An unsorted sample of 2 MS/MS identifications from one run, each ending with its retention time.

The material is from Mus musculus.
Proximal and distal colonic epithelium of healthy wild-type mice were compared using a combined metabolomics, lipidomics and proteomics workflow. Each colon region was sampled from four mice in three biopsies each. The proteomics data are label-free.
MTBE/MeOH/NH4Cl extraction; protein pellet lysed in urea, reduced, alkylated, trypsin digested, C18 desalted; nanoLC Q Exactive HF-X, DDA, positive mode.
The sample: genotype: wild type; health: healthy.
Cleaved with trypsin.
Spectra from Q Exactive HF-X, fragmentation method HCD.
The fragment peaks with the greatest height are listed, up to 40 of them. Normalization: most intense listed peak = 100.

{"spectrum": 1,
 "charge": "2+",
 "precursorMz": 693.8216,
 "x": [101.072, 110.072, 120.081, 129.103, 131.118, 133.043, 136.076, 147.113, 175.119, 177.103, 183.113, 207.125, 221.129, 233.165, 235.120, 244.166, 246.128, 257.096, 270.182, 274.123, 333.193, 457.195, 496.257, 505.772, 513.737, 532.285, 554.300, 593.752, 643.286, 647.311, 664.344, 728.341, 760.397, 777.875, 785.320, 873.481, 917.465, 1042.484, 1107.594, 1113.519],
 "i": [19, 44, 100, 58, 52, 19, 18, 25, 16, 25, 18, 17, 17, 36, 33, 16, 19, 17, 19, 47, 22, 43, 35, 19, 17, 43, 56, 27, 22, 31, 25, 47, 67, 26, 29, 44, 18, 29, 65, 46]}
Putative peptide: LC[+57.0215]ASC[+57.0215]WIYWK, almost certain, 99%
Fragment ions: 129.103 y(1)-18, 274.123 b(2), 1113.519 y(8), 496.257 y(3), 1042.484 y(7), 147.113 y(1), 333.193 y(2), 246.128 a(2), 133.043 immonium C(cam), 136.076 immonium Y
Recorded at 92.6 min

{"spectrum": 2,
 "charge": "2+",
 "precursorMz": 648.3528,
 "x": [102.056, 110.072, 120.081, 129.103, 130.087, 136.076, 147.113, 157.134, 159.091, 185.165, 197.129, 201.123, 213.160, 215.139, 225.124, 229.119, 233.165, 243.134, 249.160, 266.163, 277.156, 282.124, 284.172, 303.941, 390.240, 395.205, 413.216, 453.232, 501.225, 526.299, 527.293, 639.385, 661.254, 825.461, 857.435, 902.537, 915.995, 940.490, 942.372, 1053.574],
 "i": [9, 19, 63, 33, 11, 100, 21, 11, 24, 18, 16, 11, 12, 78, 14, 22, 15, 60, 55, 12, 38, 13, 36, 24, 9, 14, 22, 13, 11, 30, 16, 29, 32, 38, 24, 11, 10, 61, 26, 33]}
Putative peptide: ELIDWLIEHK, almost certain, 99%
Fragment ions: 215.139 a(2), 940.490 y(7), 243.134 b(2), 825.461 y(6), 284.172 y(2), 129.103 y(1)-18, 1053.574 y(8), 526.299 y(4), 639.385 y(5), 159.091 immonium W, 229.119 ID internal, 413.216 y(3), 147.113 y(1), 110.072 immonium H, 527.293 y(8)^2, 395.205 y(3)-18, 225.124 b(2)-18, 453.232 b(4)-18, 266.163 y(2)-18, 130.087 y(1)-17, 201.123 ID-28 internal, 102.056 a(1)
Recorded at 100.1 min